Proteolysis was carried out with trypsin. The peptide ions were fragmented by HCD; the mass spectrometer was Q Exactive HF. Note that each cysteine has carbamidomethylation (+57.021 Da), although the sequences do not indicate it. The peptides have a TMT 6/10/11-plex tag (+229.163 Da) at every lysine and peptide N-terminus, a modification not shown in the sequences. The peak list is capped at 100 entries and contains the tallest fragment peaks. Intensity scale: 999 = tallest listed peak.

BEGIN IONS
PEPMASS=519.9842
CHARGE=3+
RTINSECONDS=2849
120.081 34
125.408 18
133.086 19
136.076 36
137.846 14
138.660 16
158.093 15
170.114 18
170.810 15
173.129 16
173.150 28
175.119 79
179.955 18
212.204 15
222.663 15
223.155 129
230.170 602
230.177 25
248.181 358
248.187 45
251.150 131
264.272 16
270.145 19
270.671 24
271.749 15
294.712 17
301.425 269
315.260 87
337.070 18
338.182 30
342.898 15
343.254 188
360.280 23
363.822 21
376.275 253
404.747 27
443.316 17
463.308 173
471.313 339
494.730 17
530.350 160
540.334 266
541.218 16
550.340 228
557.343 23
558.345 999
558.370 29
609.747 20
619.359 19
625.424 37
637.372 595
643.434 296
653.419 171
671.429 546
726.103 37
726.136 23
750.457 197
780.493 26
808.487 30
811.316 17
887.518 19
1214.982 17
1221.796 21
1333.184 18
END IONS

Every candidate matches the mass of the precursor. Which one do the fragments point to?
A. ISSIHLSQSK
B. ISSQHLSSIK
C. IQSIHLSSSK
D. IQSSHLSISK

Final answer: C, IQSIHLSSSK.

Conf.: 99%
Matched peaks:
558.345	b3
230.170	cleaved tag
637.372	y4
671.429	b4
471.313	b2
643.434	a4
540.334	b3-H2O
376.275	y1
550.340	y3
750.457	y5
343.254	b1
463.308	y2
653.419	b4-H2O
530.350	a3
251.150	IH internal
223.155	y2-H2O++
315.260	a1
808.487	b5
338.182	SIH internal
404.747	b5++
780.493	a5
887.518	y6
619.359	y4-H2O
443.316	a2